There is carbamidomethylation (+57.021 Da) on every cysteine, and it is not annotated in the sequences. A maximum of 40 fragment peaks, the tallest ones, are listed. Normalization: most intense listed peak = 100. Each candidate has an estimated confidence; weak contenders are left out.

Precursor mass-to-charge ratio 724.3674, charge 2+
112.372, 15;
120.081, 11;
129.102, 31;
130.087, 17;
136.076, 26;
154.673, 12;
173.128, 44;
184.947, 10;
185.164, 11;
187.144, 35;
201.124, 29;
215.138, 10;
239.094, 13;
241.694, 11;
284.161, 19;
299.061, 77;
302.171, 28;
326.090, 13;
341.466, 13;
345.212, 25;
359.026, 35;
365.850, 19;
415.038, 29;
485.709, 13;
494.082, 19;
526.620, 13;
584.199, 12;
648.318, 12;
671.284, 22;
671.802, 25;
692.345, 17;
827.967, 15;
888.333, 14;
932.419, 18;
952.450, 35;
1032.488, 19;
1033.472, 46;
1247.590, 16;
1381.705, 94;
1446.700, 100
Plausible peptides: {"TVTITSN[Deamidated]AEGQPTK": "70%", "TVTITSNAEGQ[Deamidated]PTK": "10%"}
Measured neutral mass: 1446.720 Da
Peaks accounted for for the first candidate:
1033.472,y10
173.128,a2
129.102,y1-H2O
201.124,b2
302.171,b3
345.212,y3
284.161,b3-H2O
932.419,y9
130.087,y1-NH3
1247.590,y12

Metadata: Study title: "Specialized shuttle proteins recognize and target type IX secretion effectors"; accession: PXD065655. The sample was sourced from Flavobacterium johnsoniae. Sample conditions: strain: CJ1827 (streptomycin-resistant derivative of ATCC 17061); material: cell lysate; medium: Casitone Yeast Extract (CYE); extract: anti-GFP co-immunoprecipitation after DSSO cross-linking. The digesting enzyme was trypsin. The experiment used Q Exactive Plus as its mass spectrometer. Fragment peaks have been charge-reduced to 1+ wherever their charge could be determined.